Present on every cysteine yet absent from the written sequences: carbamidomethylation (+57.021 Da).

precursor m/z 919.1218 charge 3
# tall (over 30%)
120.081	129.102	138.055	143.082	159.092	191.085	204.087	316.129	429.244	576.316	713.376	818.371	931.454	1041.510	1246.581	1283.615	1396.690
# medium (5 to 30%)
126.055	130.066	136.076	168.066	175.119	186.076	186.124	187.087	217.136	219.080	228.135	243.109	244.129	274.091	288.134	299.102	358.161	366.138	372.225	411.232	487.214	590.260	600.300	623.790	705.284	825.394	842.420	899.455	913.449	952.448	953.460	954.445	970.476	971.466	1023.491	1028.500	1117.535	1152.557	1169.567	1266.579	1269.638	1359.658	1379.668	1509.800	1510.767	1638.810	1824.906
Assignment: SMGGKEDLIWELLNQAQEHFGKD[Dehydrated]K, probability 0.90
Modifications: dehydration on D23
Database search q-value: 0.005
Species: Homo sapiens
Order not fixed by the main ion series: S1-M2, G3-E6, D23-K24
Assigned peaks: F immonium 120.08; y1-H2O 129.10; W immonium 159.09; GK internal 186.12; a2 191.09; b2 219.08; LN internal 228.14; NQ internal 243.11; y2 244.13; WE-CO internal 288.13; WE internal 316.13; EDL internal 358.16; y3 372.23; y4-H2O 411.23; y4 429.24; y5 576.32; b6 590.26; b11²⁺ 623.79; b7 705.28; y6 713.38; b8 818.37; y7-NH3 825.39; y7 842.42; parent-NH3³⁺ 913.45; b9 931.45; y8-H2O 952.45; y8-NH3 953.46; y8 970.48; y9-H2O 1023.49; y9 1041.51; b10 1117.54; y10-NH3 1152.56; y10 1169.57; b11 1246.58; y11-NH3 1266.58; y11 1283.62; b12 1359.66; y12-NH3 1379.67; y12 1396.69; y13 1509.80; y14 1638.81; y15 1824.91

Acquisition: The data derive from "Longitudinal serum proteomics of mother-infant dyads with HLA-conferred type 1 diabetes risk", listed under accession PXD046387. The analysed material came from Homo sapiens. Serum proteomes were profiled longitudinally in mother-infant dyads with HLA-conferred type 1 diabetes susceptibility, where infants were weaned to extensively hydrolyzed or regular infant formula. Maternal samples were taken in pregnancy, at delivery and postpartum, and infant samples from cord blood onward, to study feeding effects, dyad correlations and perinatal and age-related changes. Experimental condition: material: serum; clinical group: HLA-conferred type 1 diabetes risk; time: time of delivery. Peptides were produced with trypsin as the protease. Mass spectrometer Q Exactive HF, fragmentation HCD.